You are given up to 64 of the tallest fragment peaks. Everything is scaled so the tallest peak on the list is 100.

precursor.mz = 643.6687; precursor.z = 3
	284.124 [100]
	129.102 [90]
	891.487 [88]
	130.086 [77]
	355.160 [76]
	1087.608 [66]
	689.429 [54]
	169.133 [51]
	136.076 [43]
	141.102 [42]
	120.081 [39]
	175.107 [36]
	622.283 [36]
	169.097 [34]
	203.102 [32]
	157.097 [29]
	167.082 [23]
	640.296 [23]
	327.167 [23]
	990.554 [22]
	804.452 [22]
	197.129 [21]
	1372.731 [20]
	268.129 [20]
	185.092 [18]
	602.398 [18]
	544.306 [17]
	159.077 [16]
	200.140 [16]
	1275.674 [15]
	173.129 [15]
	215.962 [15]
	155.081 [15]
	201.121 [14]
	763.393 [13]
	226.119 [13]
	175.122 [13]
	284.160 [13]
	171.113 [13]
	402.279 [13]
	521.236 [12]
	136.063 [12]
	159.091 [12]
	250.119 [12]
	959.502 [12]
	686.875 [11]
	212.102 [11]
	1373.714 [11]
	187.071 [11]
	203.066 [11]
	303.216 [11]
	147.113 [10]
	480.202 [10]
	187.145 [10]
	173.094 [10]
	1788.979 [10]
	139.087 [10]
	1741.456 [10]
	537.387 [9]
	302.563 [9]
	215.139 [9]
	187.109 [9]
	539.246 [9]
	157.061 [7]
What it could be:
1. TTPADAPSTPVSDSSLVRK, confident, 99%
Mods: none
Mass error: -0.4 ppm
Cleavages seen: 12 of 18
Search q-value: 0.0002
Assigned peaks: 129.102 [y1-H2O], 130.086 [y1-NH3], 147.113 [y1], 175.107 [a2], 185.092 [b2-H2O], 203.102 [b2], 284.124 [internal PAD], 284.160 [internal PVS], 303.216 [y2], 355.160 [internal PADA], 402.279 [y3], 539.246 [b6-H2O], 544.306 [y10(2+)], 602.398 [y5], 686.875 [y13(2+)], 689.429 [y6], 804.452 [y7], 891.487 [y8], 990.554 [y9], 1087.608 [y10], 1275.674 [y12], 1372.731 [y13]

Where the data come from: Experimental condition: material: conidial surface peptides (trypsin shaving); medium: potato dextrose agar. Proteolysis was carried out with trypsin. The peptides were measured on Q Exactive HF.